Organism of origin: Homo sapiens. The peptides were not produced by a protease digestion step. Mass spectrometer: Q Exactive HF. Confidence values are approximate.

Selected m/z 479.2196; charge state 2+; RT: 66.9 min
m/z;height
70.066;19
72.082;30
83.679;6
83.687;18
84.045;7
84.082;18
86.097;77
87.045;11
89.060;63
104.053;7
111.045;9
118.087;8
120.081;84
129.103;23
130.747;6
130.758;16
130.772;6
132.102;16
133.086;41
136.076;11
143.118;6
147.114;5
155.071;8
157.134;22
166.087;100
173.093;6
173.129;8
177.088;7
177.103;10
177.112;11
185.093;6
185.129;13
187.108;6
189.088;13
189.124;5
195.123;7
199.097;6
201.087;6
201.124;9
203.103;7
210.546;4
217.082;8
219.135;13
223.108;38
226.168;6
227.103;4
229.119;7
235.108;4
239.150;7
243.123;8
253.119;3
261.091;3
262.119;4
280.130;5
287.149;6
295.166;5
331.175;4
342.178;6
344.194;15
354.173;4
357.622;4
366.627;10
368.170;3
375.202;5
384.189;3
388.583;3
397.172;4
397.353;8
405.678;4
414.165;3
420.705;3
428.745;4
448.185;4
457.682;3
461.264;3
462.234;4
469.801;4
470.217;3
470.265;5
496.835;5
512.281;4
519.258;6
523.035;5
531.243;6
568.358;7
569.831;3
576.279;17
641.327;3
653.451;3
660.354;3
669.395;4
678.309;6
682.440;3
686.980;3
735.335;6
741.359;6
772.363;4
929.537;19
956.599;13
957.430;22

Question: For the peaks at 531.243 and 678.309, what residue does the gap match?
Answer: Difference 147.066, in line with phenylalanine (F) (residue mass 147.068).

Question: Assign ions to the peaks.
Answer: Imm-E-H2O (84.045), Imm-K-NH3 (84.082), Imm-F (120.081), y1 (166.087), a2 (189.088), b2 (217.082), y2 (223.108), y3-H2O (262.119), y3 (280.130), b7++ (368.170), b4-H2O (384.189), internal-KGEF (462.234), precursor-H2O++ (470.217), b5 (531.243), b6 (678.309), b7 (735.335), y7 (741.359), precursor (957.430)

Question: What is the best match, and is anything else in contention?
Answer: SEKGEFGGF (confidence 0.99)

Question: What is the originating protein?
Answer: Histone-binding protein RBBP4 (RBBP4, Q09028), residues 100 to 108.

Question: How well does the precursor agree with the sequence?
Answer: Calc. m/z 479.2193, error +0.7 ppm.

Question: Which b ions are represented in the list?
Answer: b2, b5, b6 and b7.

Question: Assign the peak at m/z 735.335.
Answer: m/z 735.335 is due to b7, that is, the first 7 residues (SEKGEFG), charge 1+.